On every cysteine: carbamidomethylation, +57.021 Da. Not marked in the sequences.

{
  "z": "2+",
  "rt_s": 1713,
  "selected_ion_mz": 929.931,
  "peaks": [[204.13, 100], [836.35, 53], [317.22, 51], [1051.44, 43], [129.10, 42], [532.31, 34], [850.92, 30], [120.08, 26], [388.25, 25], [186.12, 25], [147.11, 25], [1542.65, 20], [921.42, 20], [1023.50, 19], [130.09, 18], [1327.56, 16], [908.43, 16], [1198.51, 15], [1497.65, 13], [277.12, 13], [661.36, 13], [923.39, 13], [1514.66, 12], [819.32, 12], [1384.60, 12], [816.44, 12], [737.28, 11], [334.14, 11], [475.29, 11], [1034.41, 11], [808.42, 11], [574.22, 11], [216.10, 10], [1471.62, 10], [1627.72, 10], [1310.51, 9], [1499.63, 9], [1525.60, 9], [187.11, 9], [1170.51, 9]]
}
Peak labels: y1 +K 147.11; y2 +G 204.13; y3 +L 317.22; y4 +A 388.25; y5 +S 475.29; y6 +G 532.31; y7 +E 661.36; y8 +F 808.42; y10 +SQ 1023.50; y16(2+) 850.92; b5 574.22; b6 +Y 737.28; b7 +V 836.35; b8 +S 923.39; b9 +Q 1051.44; b10 +F 1198.51; b11 +E 1327.56; b13 +GS 1471.62; b14 +A 1542.65; y1-H2O 129.10; y1-NH3 130.09; y2-H2O 186.12; y2-NH3 187.11; b7-NH3 819.32; b9-NH3 1034.41; b11-NH3 1310.51; b14-NH3 1525.60; a10 1170.51; p-NH3(2+) 921.42; internal SQ 216.10; internal FE 277.12; internal FEG 334.14; imm. F 120.08
Candidate sequences:
1) (carb)-DSGRDYVSQFEGSALGK [fairly confident, 85%]
2) anything else [doubtful, 15%]
Modifications: carbamylation on the N-terminus | Formula: C78H119N23O30 | Protein: Apolipoprotein A-I (APOA1, P02647) | Position in protein: 48-64 | Measured neutral mass: 1857.847 Da

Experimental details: The specimen is from Homo sapiens. Sample details: material: serum; clinical group: HLA-conferred type 1 diabetes risk. Enzyme: trypsin. The instrument in this experiment was Q Exactive HF; ions were fragmented by HCD.